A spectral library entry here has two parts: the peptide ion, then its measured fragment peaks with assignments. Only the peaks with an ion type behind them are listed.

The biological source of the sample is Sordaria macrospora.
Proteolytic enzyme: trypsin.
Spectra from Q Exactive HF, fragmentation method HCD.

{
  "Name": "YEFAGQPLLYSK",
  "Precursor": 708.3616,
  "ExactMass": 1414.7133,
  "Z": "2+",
  "data": [[101.072, 143, "immonium Q"], [102.056, 55, "immonium E"], [120.081, 679, "immonium F"], [129.066, 36, "int AG"], [129.102, 253, "y1-H2O"], [136.076, 999, "immonium Y"], [147.113, 138, "y1"], [183.149, 336, "int PL-CO"], [186.089, 56, "int GQ"], [191.118, 65, "int FA-CO"], [199.181, 49, "int LL-CO"], [211.144, 250, "int PL"], [219.114, 72, "int FA"], [227.175, 49, "int LL"], [234.146, 166, "y2"], [265.119, 523, "a2"], [293.114, 578, "b2"], [324.229, 144, "int PLL"], [397.209, 164, "y3"], [440.184, 50, "b3"], [510.293, 132, "y4"], [720.432, 392, "y6"], [1123.611, 78, "y10"]]
}
Assignment confidence: very likely

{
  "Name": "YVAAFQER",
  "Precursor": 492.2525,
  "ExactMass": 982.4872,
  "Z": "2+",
  "data": [[72.082, 171, "immonium V"], [120.081, 69, "immonium F"], [136.076, 999, "immonium Y"], [175.119, 108, "y1"], [235.145, 743, "a2"], [263.140, 166, "b2"], [276.135, 30, "int FQ"], [290.148, 21, "y4++"], [334.177, 17, "b3"], [415.194, 15, "y3-NH3"], [432.216, 23, "y3"], [579.287, 78, "y4"], [650.329, 102, "y5"], [721.365, 562, "y6"], [820.429, 30, "y7"]]
}
Assignment confidence: near certain

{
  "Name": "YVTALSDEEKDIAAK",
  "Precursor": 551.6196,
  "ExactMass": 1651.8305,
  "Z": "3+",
  "data": [[129.103, 132, "y1-H2O"], [130.086, 48, "y1-NH3"], [136.076, 999, "immonium Y"], [145.097, 143, "y3++"], [147.113, 179, "y1"], [173.092, 163, "int TA"], [200.140, 85, "y2-H2O"], [201.123, 35, "y2-NH3"], [218.149, 32, "y2"], [235.144, 444, "a2"], [263.137, 52, "b2"], [289.189, 25, "y3"], [774.439, 27, "y7"], [1018.499, 27, "y9"], [1105.537, 165, "y10"]]
}
Assignment confidence: near certain